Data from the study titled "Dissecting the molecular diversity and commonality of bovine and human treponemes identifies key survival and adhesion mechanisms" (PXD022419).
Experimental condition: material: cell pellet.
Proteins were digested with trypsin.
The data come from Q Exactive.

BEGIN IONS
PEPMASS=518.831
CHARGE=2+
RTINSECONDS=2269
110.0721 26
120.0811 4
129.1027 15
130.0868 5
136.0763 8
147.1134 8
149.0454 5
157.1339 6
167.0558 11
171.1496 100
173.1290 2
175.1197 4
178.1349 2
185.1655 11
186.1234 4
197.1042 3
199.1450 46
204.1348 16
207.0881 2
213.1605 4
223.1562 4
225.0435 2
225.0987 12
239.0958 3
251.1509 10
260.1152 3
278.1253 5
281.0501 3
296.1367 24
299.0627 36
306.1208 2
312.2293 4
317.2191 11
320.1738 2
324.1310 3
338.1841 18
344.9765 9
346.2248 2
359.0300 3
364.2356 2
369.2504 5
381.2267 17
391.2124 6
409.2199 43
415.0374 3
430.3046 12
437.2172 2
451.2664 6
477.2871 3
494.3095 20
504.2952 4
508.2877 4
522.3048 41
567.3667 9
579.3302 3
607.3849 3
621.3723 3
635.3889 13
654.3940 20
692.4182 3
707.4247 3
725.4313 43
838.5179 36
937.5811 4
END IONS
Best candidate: VVIASHLLGK
How sure: 99%
Modified residues: none
Theoretical neutral mass: 1035.6441 Da
Cleavages seen: 9 of 9
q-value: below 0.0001
From protein: Cyclohex-1-ene-1-carbonyl-CoA dehydrogenase (FUT82_13575, A0A0B7GZ80)
Position in protein: 371-380
Observed mass: 1035.647 Da
Peak identities: 147.1134: y1; 204.1348: y2; 317.2191: y3; 430.3046: y4; 567.3667: y5; 654.3940: y6; 725.4313: y7; 838.5179: y8; 937.5811: y9; 199.1450: b2; 312.2293: b3; 129.1027: y1-H2O; 130.0868: y1-NH3; 186.1234: y2-H2O; 707.4247: y7-H2O; 171.1496: a2; 185.1655: VI-CO internal; 197.1042: SH-CO internal; 207.0881: SH-H2O internal; 213.1605: VI internal; 223.1562: HL-CO internal; 225.0987: SH internal; 251.1509: HL internal; 278.1253: ASH-H2O internal; 296.1367: ASH internal; 320.1738: SHL-H2O internal; 338.1841: SHL internal; 364.2356: HLL internal; 409.2199: IASH internal; 451.2664: SHLL internal; 110.0721: imm. H